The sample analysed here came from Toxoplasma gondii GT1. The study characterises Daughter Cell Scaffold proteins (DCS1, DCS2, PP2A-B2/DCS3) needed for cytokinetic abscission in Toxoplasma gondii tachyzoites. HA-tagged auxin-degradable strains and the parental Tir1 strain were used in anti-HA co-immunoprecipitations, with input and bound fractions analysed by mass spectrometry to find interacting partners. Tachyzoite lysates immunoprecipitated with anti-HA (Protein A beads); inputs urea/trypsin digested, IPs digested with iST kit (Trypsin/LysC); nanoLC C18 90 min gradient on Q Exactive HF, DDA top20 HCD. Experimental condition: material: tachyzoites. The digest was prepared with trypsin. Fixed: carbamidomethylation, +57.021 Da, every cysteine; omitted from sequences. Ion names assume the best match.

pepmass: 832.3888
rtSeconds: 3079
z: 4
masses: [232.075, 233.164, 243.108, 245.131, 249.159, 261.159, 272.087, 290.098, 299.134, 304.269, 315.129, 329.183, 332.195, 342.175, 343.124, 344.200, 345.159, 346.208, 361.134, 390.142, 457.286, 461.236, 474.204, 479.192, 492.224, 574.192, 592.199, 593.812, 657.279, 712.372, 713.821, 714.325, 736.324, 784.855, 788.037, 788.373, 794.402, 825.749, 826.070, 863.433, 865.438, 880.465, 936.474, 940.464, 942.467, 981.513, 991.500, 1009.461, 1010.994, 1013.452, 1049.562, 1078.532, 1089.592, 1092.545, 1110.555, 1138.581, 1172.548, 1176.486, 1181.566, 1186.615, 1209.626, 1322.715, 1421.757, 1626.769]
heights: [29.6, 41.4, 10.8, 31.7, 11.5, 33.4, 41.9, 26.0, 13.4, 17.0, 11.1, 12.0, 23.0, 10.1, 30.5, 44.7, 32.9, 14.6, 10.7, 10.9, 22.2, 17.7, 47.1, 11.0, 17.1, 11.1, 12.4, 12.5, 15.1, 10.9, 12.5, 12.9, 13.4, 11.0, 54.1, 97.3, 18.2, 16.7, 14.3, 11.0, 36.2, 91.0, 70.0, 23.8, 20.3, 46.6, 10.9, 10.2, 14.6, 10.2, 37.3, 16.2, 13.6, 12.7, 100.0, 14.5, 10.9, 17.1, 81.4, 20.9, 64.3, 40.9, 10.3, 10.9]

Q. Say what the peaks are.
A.
- y3+ +QAK, 346.208
- y4+ +D, 461.236
- y7+ +SFV, 794.402
- y8+ +A, 865.438
- y9+ +A, 936.474
- y10+ +L, 1049.562
- y11+ +H, 1186.615
- y11++, 593.812
- y14+ +NYY, 1626.769
- y15++ +V, 863.433
- y17++ +SA, 942.467
- y18++ +H, 1010.994
- y21++ +PDE, 1181.566
- y21+++, 788.037
- b3+ +SDS, 290.098
- b4+ +A, 361.134
- b6+ +CA, 592.199
- y3-NH3+, 329.183
- y21-H2O++, 1172.548
- b3-H2O+, 272.087
- b4-H2O+, 343.124
- b6-H2O+, 574.192
- int(DQA), 315.129
- int(AIF), 332.195
- int(CAI), 345.159
- int(SACA), 390.142
- int(CAIF), 492.224
- y21+++ isotope, 788.373

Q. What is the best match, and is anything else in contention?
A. SDSACAIFIPDEHSAVNYYHLAASFVDQAK (0.99)